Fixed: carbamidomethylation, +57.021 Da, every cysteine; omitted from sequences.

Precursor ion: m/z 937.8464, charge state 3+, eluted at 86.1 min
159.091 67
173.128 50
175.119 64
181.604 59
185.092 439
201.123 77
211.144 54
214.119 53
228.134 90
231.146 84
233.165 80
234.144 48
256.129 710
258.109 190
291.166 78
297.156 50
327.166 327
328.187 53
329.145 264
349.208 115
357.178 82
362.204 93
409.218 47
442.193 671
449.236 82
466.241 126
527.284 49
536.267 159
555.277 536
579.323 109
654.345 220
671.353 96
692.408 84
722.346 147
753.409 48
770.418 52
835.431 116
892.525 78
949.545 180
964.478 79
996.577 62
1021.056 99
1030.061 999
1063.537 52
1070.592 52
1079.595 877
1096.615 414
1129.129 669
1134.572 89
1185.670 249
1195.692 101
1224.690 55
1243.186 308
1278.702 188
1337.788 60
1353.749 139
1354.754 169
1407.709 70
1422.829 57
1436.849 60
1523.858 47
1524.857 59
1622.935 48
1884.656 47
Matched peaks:
* 234.14 = y2 +SK
* 291.17 = y3 +G
* 362.20 = y4 +A
* 181.60 = y4^2
* 449.24 = y5 +S
* 536.27 = y6 +S
* 722.35 = y7 +W
* 835.43 = y8 +L
* 964.48 = y9 +E
* 1063.54 = y10 +V
* 1134.57 = y11 +A
* 1407.71 = y14 +SSV
* 1030.06 = y20^2
* 1079.60 = y21^2 +V
* 1129.13 = y22^2 +V
* 1185.67 = y23^2 +L
* 1243.19 = y24^2 +D
* 1278.70 = y25^2 +A
* 185.09 = b2 +(ac)-AA
* 256.13 = b3 +A
* 327.17 = b4 +A
* 442.19 = b5 +D
* 555.28 = b6 +L
* 654.35 = b7 +V
* 753.41 = b8 +V
* 409.22 = y8-H2O^2
* 1021.06 = y20-H2O^2
* 1070.59 = y21-H2O^2
* 228.13 = a3
* 527.28 = a6
* 214.12 = internal AAA
* 258.11 = internal AAD
* 328.19 = internal DLV
* 329.15 = internal AAAD
* 159.09 = Imm-W
Call: (ac)-AAAADLVVPTLAIRSSVAVELWSSAGSK (prob. 0.99)
Modifications: acetylation on the N-terminus | Matched intensity: 75% | Bond coverage: 18 of 27 | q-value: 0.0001 | Source protein: Eukaryotic translation initiation factor 2A (eIF2A, Q9VNX8) | Precursor neutral mass: 2810.517 Da | Stretches of unproven order: A1-A2, P9-R14, S15-V17, S27-K28

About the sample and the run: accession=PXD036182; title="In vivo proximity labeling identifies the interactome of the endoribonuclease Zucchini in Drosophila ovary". Species: Drosophila melanogaster. Sample conditions: material: ovary; genotype: transgenic Zucchini-TurboID; treatment: bait: Zucchini-TurboID; extract: streptavidin-enriched biotinylated peptides. Proteolysis: trypsin. Precursors were fragmented using HCD; instrument: Orbitrap Eclipse.